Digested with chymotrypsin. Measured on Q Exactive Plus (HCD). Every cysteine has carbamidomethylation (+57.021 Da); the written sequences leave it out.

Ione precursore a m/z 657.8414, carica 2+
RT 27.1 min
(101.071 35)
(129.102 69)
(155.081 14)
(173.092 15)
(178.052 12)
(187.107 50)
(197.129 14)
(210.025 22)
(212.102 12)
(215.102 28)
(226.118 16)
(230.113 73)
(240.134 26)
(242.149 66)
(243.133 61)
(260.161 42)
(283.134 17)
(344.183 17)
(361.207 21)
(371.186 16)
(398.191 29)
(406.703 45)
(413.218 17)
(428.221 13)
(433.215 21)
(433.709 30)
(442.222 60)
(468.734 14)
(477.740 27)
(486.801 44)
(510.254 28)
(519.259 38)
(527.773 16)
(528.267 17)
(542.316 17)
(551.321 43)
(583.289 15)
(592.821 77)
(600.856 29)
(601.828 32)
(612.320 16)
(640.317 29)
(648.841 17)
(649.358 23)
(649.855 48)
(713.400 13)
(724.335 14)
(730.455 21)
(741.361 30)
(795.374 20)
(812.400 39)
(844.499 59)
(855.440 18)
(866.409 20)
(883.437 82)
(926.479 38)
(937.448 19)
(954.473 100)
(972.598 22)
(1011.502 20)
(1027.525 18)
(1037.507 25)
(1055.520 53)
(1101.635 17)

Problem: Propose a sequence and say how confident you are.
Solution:
#1 QQRAQEAAATQL (prob. 99%)

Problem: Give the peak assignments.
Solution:
260.161 → y_2
361.207 → y_3
612.320 → b_5
741.361 → b_6
371.186 → b_6^2
812.400 → b_7
406.703 → b_7^2
883.437 → b_8
442.222 → b_8^2
954.473 → b_9
477.740 → b_9^2
1055.520 → b_10
528.267 → b_10^2
242.149 → y_2-H2O
243.133 → y_2-NH3
344.183 → y_3-NH3
724.335 → b_6-NH3
795.374 → b_7-NH3
398.191 → b_7-NH3^2
866.409 → b_8-NH3
433.215 → b_8-H2O^2
433.709 → b_8-NH3^2
937.448 → b_9-NH3
468.734 → b_9-H2O^2
1037.507 → b_10-H2O
519.259 → b_10-H2O^2
583.289 → b_11-H2O^2
101.071 → a_1
855.440 → a_8
926.479 → a_9
1027.525 → a_10
648.841 → precursor-H2O^2
155.081 → AT-H2O internal
173.092 → AT internal
212.102 → TQ-H2O internal
230.113 → TQ internal
Further peaks fit a co-eluting peptide: DVEKNNSRIKL, 2+, precursor 658.37. Ions: b_2 215.102, y_6 730.455, y_7 844.499, y_8 972.598, y_9 1101.635